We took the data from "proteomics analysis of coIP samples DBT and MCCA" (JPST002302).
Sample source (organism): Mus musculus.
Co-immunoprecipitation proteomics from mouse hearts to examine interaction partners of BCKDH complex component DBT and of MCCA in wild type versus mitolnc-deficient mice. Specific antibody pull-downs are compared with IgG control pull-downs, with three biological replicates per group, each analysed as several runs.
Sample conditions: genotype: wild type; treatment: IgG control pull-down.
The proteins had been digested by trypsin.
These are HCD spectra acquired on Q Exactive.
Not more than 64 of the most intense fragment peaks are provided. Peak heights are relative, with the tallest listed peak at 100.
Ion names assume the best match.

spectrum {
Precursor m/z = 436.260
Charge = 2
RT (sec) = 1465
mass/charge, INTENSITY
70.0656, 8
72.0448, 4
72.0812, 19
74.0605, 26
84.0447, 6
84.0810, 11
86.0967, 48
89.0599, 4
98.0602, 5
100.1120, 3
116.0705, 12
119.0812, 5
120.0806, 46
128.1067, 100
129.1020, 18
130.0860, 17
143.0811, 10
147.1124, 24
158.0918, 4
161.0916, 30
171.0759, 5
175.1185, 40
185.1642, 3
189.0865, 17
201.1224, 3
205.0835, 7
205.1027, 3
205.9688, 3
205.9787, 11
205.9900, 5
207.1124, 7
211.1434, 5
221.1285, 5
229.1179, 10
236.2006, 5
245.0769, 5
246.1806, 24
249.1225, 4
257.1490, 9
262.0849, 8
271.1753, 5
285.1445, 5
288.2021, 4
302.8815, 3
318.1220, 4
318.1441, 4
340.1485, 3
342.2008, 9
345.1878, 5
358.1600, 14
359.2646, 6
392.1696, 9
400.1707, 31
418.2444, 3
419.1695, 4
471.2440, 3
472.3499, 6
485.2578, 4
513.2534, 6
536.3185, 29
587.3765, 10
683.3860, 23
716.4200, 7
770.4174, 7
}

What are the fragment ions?
147.1124 is y1+ +K, 246.1806 is y2+ +V, 359.2646 is y3+ +I, 472.3499 is y4+ +L, 587.3765 is y5+ +D, 716.4200 is y6+ +E, 285.1445 is b2+ +(+42.01)-LE, 400.1707 is b3+ +D, 513.2534 is b4+ +L, 129.1020 is y1-H2O+, 130.0860 is y1-NH3+, 128.1067 is a1+, 257.1490 is a2+, 485.2578 is a4+, 340.1485 is int. EDL-H2O, 342.2008 is int. DLI, 358.1600 is int. EDL, 471.2440 is int. EDLI, 72.0812 is imm. V, 84.0447 is imm. E-H2O, 84.0810 is imm. K-NH3, 86.0967 is imm. L/I

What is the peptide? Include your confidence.
(+42.01)-LEDLIVK
Chance of being right: 90%

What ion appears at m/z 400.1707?
Assignment for m/z 400.1707: b3+, i.e. the first 3 residues (LED), charge 1+.

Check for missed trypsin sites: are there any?
No missed sites.

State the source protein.
Acetyl-CoA acetyltransferase, mitochondrial (Acat1, Q8QZT1), residues 172 to 178.